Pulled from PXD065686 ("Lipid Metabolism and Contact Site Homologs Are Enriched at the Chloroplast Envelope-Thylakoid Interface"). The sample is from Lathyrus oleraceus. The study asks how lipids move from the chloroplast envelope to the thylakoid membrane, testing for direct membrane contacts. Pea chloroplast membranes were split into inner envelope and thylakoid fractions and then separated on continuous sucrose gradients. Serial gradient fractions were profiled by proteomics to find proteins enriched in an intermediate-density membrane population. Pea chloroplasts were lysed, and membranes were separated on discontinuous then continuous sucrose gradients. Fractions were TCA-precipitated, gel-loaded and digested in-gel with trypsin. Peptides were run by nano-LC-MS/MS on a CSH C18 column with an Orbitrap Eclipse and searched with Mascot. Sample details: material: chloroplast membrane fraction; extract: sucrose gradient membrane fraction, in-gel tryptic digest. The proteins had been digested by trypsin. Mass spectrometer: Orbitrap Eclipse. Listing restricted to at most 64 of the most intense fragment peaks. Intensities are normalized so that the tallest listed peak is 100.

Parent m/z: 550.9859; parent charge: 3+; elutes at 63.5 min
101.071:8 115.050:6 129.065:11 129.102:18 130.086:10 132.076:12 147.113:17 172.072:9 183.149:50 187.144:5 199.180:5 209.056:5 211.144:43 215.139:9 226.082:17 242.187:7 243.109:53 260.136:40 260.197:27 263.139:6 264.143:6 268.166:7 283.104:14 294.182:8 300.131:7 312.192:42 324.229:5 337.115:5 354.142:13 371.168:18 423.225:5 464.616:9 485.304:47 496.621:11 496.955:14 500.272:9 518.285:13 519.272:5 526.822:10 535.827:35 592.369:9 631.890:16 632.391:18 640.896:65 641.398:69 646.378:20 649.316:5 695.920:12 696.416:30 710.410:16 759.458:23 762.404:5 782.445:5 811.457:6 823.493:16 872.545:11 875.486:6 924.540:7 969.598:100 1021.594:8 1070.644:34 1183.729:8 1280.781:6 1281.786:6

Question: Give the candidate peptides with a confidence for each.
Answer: AGNQPLTPLLKEEIK (almost certain)

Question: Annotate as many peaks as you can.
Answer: y8+ at 969.598; y11++ 13C at 641.398; y11++ at 640.896; b3+ at 243.109; internal PL-CO at 183.149; y8++ at 485.304; internal PL at 211.144; internal PLT at 312.192; y9++ at 535.827; y9+ at 1070.644; y12-NH3++ at 696.416; y2+ at 260.197; y6+ at 759.458; y5+ at 646.378; y11-H2O++ 13C at 632.391; y1-H2O+ at 129.102; b4+ at 371.168; y1+ at 147.113; b3-NH3+ at 226.082; y11-H2O++ at 631.890; internal PLLKEE at 710.410; b4-NH3+ at 354.142; y4+ at 518.285; y12-H2O++ at 695.920; b2+ at 129.065; y7+ at 872.545; y1-NH3+ at 130.086; y9-H2O++ at 526.822; y10++ at 592.369; y4-H2O+ at 500.272; internal LT at 215.139; internal GN at 172.072; a2+ at 101.071; y10+ at 1183.729; internal PLT-H2O at 294.182; internal GNQ at 300.131; y2-H2O+ at 242.187; y11+ 13C at 1281.786; y11+ at 1280.781; internal PLL at 324.229; internal LT-CO at 187.144

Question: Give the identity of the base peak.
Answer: The ion y8+ accounts for m/z 969.598: the last 8 residues (PLLKEEIK), charge 1+.